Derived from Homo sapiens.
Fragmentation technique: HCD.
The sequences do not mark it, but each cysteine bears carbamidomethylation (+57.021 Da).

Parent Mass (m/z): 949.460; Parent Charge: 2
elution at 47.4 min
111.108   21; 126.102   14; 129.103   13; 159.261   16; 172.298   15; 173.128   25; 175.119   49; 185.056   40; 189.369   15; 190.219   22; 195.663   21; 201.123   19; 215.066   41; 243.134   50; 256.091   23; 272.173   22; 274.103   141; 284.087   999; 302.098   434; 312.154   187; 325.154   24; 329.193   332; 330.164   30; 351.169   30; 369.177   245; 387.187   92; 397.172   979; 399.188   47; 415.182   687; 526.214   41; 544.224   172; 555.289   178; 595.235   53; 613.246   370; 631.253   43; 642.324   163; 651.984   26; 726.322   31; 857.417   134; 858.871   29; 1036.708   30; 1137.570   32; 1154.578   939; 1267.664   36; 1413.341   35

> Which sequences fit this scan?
{"[Acetyl]-GDSLESIPSLSQSPEPGR": "99%"}

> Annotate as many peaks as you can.
175.12 [y1], 329.19 [y3], 555.29 [y5], 642.32 [y6], 857.42 [y8], 1154.58 [y11], 1267.66 [y12], 215.07 [b2], 302.10 [b3], 415.18 [b4], 544.22 [b5], 631.25 [b6], 284.09 [b3-H2O], 397.17 [b4-H2O], 526.21 [b5-H2O], 613.25 [b6-H2O], 274.10 [a3], 387.19 [a4], 173.13 [int SL-CO], 201.12 [int SL], 243.13 [int LE], 312.15 [int SLE-H2O], 330.16 [int SLE]

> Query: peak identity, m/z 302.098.
For m/z 302.098, the assignment is b3: the first 3 residues (GDS), charge 1+.

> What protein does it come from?
Reticulon-2 (RTN2, O75298), residues 106 to 123.